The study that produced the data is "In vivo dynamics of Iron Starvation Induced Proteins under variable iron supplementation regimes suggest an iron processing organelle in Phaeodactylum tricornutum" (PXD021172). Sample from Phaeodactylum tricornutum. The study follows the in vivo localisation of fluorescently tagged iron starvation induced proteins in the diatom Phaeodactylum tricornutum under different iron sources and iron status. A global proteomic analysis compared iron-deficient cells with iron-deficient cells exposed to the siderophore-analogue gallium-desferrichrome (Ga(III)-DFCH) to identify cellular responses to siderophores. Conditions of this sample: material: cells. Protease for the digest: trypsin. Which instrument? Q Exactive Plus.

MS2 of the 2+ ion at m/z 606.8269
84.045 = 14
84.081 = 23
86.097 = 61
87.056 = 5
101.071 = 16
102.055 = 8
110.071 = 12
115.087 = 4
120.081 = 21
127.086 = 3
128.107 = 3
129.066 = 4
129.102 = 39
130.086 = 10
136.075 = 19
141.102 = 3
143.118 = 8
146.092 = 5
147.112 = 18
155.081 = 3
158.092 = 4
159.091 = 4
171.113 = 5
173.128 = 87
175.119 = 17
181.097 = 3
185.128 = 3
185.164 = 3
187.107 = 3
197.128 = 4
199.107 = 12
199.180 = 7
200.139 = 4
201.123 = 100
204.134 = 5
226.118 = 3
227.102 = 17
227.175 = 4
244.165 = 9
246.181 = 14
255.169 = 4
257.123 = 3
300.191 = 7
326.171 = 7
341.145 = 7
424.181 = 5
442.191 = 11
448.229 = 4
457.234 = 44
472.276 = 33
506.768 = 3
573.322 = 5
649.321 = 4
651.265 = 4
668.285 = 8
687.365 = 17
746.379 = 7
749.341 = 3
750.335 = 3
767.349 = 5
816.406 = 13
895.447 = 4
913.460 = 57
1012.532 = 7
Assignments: 147.11 y1+ | 246.18 y2+ | 472.28 y4+ | 573.32 y5+ | 687.37 y6+ | 816.41 y7+ | 913.46 y8+ | 457.23 y8++ | 1012.53 y9+ | 506.77 y9++ | 201.12 b2+ | 300.19 b3+ | 129.10 y1-H2O+ | 130.09 y1-NH3+ | 895.45 y8-H2O+ | 448.23 y8-H2O++ | 173.13 a2+ | 171.11 int. TP-CO | 181.10 int. TP-H2O | 197.13 int. VP | 199.11 int. TP | 227.10 int. PE | 326.17 int. VPE | 341.15 int. PEN | 442.19 int. PENT | 668.29 int. PENTPE | 84.05 imm(E-H2O) | 84.08 imm(K-NH3) | 86.10 imm(L/I) | 87.06 imm(N) | 102.06 imm(E)
Putative peptide: SIVPENTPEVK, high, 99%
Precursor mass error: -0.4 ppm
Share of listed intensity explained: 76%
Cleavages seen: 8 of 10
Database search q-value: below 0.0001
Residues whose order the peaks leave open: S1-I2, P8-E9